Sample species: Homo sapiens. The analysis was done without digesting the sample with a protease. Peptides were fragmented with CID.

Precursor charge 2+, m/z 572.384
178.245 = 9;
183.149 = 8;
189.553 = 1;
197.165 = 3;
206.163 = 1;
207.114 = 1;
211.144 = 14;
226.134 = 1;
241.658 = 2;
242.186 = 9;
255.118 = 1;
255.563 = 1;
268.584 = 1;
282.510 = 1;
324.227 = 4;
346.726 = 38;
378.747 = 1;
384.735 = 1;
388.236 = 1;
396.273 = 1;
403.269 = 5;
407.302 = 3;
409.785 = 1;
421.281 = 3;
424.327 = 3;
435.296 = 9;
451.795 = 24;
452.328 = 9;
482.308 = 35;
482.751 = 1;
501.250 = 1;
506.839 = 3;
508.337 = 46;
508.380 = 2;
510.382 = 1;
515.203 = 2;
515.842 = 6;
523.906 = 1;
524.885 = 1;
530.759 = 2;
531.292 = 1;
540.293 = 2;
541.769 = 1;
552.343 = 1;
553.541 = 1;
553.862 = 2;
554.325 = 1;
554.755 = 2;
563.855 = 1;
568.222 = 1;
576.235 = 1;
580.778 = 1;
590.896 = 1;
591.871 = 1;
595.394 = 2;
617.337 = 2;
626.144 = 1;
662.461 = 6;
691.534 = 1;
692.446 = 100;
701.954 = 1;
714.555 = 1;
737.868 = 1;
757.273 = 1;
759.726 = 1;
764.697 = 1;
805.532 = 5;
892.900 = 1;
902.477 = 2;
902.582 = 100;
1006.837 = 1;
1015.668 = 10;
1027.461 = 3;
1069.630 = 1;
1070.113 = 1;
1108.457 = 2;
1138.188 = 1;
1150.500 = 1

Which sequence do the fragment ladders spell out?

The precursor m/z of 572.384 at charge 2+ translates to a neutral mass of 1142.753 Da.

y ions in order from the C-terminus, measured from water plus a proton (19.018):
y? 482.308: +463.290 = a gap, left open
y? 595.394: +113.086 = L/I
y? 692.446: +97.052 = P
y? 805.532: +113.086 = L/I
y? 902.582: +97.050 = P
y? 1015.668: +113.086 = L/I
Final y -> MH+: 128.09 = K

In the b series, reading runs from the N-terminus and begins at a proton (1.007):
b2 242.186: +241.179 = a gap (could be K + L/I, in either order)
b4 452.328: +210.142 = a gap (could be L/I + P, in either order)
b6 662.461: +210.133 = a gap (could be L/I + P, in either order)
The last b ion falls 463.29 short of MH+ minus water, which corresponds to a gap, left open

Sequence with mass gaps: KLPLPL<gap 463.290>. Each L may be isoleucine.

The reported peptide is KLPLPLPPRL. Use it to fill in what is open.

PPRL accounts for the 463.290 gap (calc. 463.291).
The peptide's calculated mass is 1142.754 Da.

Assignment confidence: 99%
Labelled peaks: 183.149: int(LP-CO), 211.144: int(LP), 242.186: b2, 324.227: int(LPL), 346.726: y6²⁺, 403.269: y7²⁺, 421.281: int(LPLP), 424.327: a4, 435.296: b4-NH3, 451.795: y8²⁺, 452.328: b4, 482.308: y4, 506.839: b9²⁺, 508.337: y9²⁺, 595.394: y5, 662.461: b6, 692.446: y6, 805.532: y7, 902.582: y8, 1015.668: y9